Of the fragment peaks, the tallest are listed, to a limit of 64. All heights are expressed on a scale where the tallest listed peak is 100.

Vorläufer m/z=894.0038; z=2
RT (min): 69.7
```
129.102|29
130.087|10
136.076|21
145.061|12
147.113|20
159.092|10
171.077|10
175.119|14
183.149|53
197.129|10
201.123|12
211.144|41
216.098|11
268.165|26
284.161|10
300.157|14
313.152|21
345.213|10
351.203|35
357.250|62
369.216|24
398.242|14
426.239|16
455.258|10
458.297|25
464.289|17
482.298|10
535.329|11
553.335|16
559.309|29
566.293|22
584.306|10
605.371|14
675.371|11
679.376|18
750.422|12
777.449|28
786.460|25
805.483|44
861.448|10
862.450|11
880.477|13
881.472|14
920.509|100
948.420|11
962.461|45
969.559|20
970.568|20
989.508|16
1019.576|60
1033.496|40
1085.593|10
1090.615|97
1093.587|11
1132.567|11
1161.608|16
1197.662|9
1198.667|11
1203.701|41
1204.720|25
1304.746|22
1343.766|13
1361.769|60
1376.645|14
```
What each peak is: 129.102 [y1-18] | 130.087 [y1-17] | 145.061 [b2] | 147.113 [y1] | 183.149 [internal PL-28] | 201.123 [internal SI] | 211.144 [internal PL] | 216.098 [b3] | 268.165 [internal PLG] | 313.152 [b4] | 357.250 [y3] | 369.216 [internal PLGT] | 398.242 [a5] | 426.239 [b5] | 458.297 [y4] | 482.298 [internal PLGTI] | 553.335 [internal PLGTIA] | 566.293 [b7-18] | 584.306 [b7] | 605.371 [y5] | 679.376 [b8-18] | 750.422 [b9-18] | 777.449 [y15-18^2] | 786.460 [y15^2] | 805.483 [y7] | 920.509 [y8] | 1019.576 [y9] | 1090.615 [y10] | 1203.701 [y11] | 1304.746 [y12] | 1343.766 [y13-18] | 1361.769 [y13]
Call: SGAPLGTIAVDSIFTPIK
How sure: 0.50
Not ruled out: SGAPIGTIAVDSIFTPIK - 0.50
I/L variants: identical fragment masses.
Probably mixed in: ALDIDEVAPEEGLFDR [z=2] - 175.119 [y1] | 300.157 [b3] | 962.461 [y8] | 1033.496 [y9] | 1132.567 [y10]

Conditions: organism=Maribacter sp. MAR_2009_72. Sample conditions: strain: MAR_2009_72 (DSM 29384); material: cells; medium: HaHa_100V with 0.3 g/L casamino acids; treatment: galactose; dose: 2 g/L; time: harvest at OD600 0.25. The protease used was trypsin. Spectra were acquired by HCD fragmentation; the instrument was Q Exactive HF.